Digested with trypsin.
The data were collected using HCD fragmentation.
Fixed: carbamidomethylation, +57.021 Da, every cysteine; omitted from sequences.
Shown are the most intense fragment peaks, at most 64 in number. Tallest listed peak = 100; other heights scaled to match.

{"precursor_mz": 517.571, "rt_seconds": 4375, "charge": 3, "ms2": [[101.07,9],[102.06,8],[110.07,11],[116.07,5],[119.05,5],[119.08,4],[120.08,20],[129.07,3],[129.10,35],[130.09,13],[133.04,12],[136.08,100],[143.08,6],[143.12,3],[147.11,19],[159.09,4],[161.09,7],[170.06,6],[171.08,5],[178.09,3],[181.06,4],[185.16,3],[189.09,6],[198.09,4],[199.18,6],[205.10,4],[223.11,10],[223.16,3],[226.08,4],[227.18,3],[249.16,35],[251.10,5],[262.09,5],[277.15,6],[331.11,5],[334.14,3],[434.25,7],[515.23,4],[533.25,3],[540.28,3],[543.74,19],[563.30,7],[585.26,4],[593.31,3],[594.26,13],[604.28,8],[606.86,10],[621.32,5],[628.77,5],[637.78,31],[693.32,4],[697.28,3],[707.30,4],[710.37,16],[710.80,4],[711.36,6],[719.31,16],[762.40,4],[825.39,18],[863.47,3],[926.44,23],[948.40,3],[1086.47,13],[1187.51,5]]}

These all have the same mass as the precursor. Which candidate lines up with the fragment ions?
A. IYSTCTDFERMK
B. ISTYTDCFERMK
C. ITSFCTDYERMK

A, IYSTCTDFERMK.

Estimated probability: 99%
Fragment annotation:
102.06: imm. E
120.08: imm. F
129.10: y1-H2O
130.09: y1-NH3
133.04: imm. C(cam)
136.08: imm. Y
147.11: y1
161.09: internal-ST-CO
171.08: internal-ST-H2O
189.09: internal-ST
223.11: internal-YS-CO
249.16: a2
251.10: internal-YS
262.09: internal-TC
277.15: b2
434.25: y3
543.74: y8²⁺
563.30: y4
585.26: y9-H2O²⁺
594.26: y9²⁺
628.77: b10-NH3²⁺
637.78: y10²⁺
710.80: y11-NH3²⁺
719.31: y11²⁺
825.39: y6
926.44: y7
1086.47: y8
1187.51: y9